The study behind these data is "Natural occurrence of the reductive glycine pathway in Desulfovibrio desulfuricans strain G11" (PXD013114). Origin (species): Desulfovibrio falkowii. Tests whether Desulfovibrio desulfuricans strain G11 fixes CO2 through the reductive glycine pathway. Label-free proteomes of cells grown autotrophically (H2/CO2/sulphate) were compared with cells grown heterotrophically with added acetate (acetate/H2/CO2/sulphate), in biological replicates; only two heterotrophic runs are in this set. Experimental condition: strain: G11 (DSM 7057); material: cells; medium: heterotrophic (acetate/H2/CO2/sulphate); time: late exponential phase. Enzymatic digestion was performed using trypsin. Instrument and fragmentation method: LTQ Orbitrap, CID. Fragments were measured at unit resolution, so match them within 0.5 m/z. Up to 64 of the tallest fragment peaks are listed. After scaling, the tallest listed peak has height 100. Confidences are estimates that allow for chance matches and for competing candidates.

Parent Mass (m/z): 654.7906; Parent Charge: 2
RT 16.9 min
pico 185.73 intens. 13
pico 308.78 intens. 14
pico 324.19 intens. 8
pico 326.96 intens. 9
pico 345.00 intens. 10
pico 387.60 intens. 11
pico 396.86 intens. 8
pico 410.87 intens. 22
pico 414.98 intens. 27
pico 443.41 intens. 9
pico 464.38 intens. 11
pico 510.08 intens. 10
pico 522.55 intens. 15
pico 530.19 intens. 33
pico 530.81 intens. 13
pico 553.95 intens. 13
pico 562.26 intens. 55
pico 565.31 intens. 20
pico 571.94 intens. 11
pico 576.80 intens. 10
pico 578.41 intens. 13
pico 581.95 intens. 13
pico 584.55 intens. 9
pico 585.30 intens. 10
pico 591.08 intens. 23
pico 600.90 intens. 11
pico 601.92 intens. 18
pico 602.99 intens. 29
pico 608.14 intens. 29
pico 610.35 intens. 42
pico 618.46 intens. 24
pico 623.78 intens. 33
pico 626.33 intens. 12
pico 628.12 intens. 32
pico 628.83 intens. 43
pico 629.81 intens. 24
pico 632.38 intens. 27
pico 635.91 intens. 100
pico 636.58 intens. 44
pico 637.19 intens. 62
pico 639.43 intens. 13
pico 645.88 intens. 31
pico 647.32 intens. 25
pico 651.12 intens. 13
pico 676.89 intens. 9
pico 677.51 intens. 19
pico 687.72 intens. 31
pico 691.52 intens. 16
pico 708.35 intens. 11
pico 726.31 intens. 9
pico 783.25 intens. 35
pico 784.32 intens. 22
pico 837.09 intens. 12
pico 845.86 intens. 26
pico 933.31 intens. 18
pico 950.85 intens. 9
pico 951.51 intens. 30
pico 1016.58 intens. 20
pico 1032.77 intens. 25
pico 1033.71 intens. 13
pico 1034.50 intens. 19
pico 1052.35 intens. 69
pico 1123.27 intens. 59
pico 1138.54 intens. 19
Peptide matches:
1. NAATGDTLC(+71.04)DEK (prob. 99%)
Chemical formula: C51H85N15O23S
Calculated monoisotopic mass: 1307.5663 Da
Mass error: +0.2 ppm
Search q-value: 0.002
Protein match: Elongation factor G (fusA_1, A0ABQ0E4N5)
Location: 383-394
Protein's organism: Desulfovibrio falkowii
Order not fixed by the main ion series: N1-A2, T7-L8, C9-K12
Annotated peaks:
414.98  b5
530.19  b6
562.26  y10++
565.31  y4
645.88  prec-H2O++
726.31  b8-H2O
933.31  y8-H2O
951.51  y8
1052.35  y9
1123.27  y10